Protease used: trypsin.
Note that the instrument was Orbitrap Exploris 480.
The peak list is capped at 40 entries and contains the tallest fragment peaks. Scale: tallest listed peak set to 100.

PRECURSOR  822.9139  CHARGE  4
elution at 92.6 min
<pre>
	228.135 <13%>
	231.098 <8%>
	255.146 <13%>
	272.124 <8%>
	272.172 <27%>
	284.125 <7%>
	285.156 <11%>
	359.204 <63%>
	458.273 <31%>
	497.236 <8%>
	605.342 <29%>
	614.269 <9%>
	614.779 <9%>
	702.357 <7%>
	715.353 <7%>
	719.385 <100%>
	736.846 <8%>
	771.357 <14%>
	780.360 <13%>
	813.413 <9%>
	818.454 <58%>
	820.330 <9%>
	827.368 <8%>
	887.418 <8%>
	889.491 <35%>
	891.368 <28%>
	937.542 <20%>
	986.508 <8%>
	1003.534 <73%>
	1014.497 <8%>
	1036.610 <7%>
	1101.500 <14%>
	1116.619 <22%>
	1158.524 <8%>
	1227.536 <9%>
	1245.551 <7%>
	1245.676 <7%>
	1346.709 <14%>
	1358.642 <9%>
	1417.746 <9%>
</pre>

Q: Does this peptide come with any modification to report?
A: Modified: yes (oxidation on M5).

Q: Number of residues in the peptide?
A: Number of residues: 32.

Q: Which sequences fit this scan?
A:
#1 AAEYM[Oxidation]THAPLGSLNSVGGVATEINAVNFVSPR [very strong, 99%]

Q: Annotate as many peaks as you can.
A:
int(LN): 228.14
int(TE): 231.10
y_2-NH3+: 255.15
b_3+: 272.12
y_2+: 272.17
int(NAV): 285.16
y_3+: 359.20
y_4+: 458.27
y_5+: 605.34
y_6-NH3+: 702.36
y_6+: 719.39
b_14++: 736.85
b_15-H2O++: 771.36
b_15++: 780.36
y_7+: 818.45
b_7+: 820.33
b_8-CH4SO+: 827.37
y_8+: 889.49
b_8+: 891.37
y_9-NH3+: 986.51
y_9+: 1003.53
b_10+: 1101.50
y_10+: 1116.62
b_11+: 1158.52
b_12+: 1245.55
y_12+: 1346.71
b_13+: 1358.64
y_13+: 1417.75

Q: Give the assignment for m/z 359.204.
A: The peak at m/z 359.204 comes from y_3+, that is, the last 3 residues (SPR), charge 1+.

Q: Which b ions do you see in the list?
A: b3, b7, b8, b10, b11, b12, b13, b14 and b15.

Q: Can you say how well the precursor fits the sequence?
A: Calculated m/z: 822.9134; error: +0.6 ppm.